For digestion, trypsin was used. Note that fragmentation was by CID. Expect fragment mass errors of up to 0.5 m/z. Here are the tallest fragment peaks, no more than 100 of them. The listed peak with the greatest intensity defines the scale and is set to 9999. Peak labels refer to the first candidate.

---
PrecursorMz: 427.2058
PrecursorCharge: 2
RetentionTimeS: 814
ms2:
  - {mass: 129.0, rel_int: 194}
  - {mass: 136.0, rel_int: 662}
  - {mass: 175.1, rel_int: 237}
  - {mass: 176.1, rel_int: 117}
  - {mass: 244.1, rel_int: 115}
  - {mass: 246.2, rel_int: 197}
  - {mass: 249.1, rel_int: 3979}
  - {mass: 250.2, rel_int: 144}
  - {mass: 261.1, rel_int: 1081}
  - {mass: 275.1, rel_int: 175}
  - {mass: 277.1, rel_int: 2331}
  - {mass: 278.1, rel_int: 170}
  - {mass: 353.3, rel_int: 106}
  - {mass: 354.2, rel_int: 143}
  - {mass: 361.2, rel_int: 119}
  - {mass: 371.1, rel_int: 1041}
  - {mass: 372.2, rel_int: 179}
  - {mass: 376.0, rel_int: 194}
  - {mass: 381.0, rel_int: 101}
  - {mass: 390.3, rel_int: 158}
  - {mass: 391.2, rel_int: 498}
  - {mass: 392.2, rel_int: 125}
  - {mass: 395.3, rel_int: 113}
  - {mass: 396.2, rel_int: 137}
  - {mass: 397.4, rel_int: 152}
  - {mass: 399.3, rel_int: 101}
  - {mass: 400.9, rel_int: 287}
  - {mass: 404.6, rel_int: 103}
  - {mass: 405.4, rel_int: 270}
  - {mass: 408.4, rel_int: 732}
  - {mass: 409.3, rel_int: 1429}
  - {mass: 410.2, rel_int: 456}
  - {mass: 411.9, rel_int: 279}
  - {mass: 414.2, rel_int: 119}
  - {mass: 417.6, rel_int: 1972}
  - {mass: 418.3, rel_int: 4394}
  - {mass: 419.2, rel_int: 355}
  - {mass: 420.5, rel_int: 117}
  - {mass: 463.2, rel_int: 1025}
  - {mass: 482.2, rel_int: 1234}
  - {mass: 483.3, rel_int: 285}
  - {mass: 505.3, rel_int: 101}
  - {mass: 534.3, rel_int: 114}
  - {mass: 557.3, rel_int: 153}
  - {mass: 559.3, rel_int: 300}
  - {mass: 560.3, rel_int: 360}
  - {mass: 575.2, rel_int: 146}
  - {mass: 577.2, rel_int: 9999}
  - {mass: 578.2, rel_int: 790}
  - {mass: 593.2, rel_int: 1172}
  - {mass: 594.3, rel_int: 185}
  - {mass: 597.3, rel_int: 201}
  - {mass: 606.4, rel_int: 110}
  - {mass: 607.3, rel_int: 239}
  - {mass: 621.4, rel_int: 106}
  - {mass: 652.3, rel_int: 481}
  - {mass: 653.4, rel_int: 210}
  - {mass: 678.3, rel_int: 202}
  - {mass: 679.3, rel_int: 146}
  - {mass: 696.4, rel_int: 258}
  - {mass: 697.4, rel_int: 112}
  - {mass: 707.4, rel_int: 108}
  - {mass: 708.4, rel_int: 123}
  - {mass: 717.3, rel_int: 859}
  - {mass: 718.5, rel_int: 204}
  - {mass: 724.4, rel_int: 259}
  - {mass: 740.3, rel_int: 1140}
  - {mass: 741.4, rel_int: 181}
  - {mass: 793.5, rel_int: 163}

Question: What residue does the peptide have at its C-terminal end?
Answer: Lysine, symbol K.

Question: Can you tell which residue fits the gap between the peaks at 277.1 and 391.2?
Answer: Here the gap is 114.1, a match for asparagine (N) with its residue mass of 114.0.

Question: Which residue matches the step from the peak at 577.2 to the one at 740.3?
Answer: The peaks are 163.1 apart, matching tyrosine (Y) with residue mass 163.1.

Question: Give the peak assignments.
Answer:
261.1 y2
463.2 y4
577.2 y5
740.3 y6
371.1 y6++
277.1 b2
391.2 b3
593.2 b5
559.3 y5-H2O
560.3 y5-NH3
249.1 a2
418.3 parent-H2O++
136.0 immonium Y
392.2 b3 M+1
578.2 y5 M+1
594.3 b5 M+1
741.4 y6 M+1

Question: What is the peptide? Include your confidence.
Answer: LYNSDNK
ID confidence: 0.99

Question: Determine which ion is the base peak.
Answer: For m/z 577.2, the assignment is y5: the last 5 residues (NSDNK), charge 1+.

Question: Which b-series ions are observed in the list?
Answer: b2, b3 and b5.